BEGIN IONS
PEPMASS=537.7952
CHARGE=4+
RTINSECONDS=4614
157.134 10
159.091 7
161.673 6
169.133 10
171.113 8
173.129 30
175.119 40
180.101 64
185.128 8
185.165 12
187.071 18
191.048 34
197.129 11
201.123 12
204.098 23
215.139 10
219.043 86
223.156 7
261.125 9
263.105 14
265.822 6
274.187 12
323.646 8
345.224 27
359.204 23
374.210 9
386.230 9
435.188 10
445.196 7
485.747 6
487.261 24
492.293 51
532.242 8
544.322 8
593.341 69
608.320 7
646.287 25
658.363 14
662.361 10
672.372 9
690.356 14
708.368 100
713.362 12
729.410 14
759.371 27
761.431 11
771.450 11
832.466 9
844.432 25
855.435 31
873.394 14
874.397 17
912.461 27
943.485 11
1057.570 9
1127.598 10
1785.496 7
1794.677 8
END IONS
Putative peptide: LM[+15.9949]PLHISNVALVDANGKPSR
How sure: 99%
Next best: none in contention
Mods: oxidation on M2
Chemical formula: C93H158N28O28S
Matched intensity: 16%
Cleavages seen: 10 of 19
Protein match: Large ribosomal subunit protein uL24 (rplX, Q1LI48)
Neutral mass: 2147.152 Da
Stretches of unproven order: L1-M2, P3-H5, I6-V9, A10-L11, G16-K17, P18-S19
Annotation: y1 175.119 | b2-CH4SO 197.129 | b2 261.125 | y3 359.204 | y5 544.322 | b5 608.320 | y6 658.363 | y13-NH3 2+ 662.361 | y7 729.410 | y8 844.432 | y9 943.485 | y11 1127.598

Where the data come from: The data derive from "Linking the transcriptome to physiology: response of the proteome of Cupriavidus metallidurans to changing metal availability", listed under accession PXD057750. The specimen is from Cupriavidus metallidurans CH34. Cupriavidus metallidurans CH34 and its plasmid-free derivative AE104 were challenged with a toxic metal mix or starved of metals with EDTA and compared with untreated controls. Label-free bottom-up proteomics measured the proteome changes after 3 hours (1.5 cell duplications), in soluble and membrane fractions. The sample: medium: Tris-buffered mineral salt medium with sodium gluconate. Protease for the digest: trypsin. Data were collected with HCD fragmentation on Orbitrap Exploris 480.